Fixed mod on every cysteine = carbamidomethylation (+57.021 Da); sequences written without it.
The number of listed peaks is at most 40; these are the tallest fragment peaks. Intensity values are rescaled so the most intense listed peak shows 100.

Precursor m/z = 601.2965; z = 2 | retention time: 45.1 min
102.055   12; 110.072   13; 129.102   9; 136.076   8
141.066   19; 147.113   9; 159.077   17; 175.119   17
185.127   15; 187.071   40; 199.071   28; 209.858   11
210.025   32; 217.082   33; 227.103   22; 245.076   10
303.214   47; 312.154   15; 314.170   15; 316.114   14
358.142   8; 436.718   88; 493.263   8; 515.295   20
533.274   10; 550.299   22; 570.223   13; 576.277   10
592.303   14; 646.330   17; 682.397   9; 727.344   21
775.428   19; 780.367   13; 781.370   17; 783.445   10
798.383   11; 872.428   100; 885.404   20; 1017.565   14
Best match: ESIPEMPDKR, probability 99%
Mods: none
Elemental formula: C50H84N14O18S
Theoretical neutral mass: 1200.5809 Da
Precursor mass error: -2.0 ppm
Intensity explained: 52%
Bonds covered: 6 of 9
From protein: Aspartyl/glutamyl-tRNA(Asn/Gln) amidotransferase subunit B (gatB, A0A3Q8CX12)
Location: 291-300
Organism: Liquorilactobacillus hordei
Neutral mass: 1200.578 Da
Order not shown by the fragments: E1-S2, P4-E5, P7-D8
Fragment matches:
102.055   12 <a1>; 110.072   13 <?>; 129.102   9 <?>; 136.076   8 <?>
141.066   19 <?>; 147.113   9 <?>; 159.077   17 <?>; 175.119   17 <y1>
185.127   15 <?>; 187.071   40 <?>; 199.071   28 <b2-H2O>; 209.858   11 <?>
210.025   32 <?>; 217.082   33 <b2>; 227.103   22 <PE internal>; 245.076   10 <?>
303.214   47 <y2>; 312.154   15 <b3-H2O>; 314.170   15 <?>; 316.114   14 <?>
358.142   8 <PEM internal>; 436.718   88 <y7^2>; 493.263   8 <y8^2>; 515.295   20 <y4>
533.274   10 <?>; 550.299   22 <?>; 570.223   13 <PEMPD internal>; 576.277   10 <?>
592.303   14 <?>; 646.330   17 <y5>; 682.397   9 <?>; 727.344   21 <?>
775.428   19 <?>; 780.367   13 <?>; 781.370   17 <?>; 783.445   10 <?>
798.383   11 <?>; 872.428   100 <y7>; 885.404   20 <?>; 1017.565   14 <?>

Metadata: Sample details: organism: Liquorilactobacillus hordei; strain: TMW 1.1822; material: whole culture cells; treatment: none (single culture); time: 10 hour; medium: water kefir medium. Digestion was done with trypsin. Tandem mass spectra were obtained on Q Exactive HF by means of HCD fragmentation.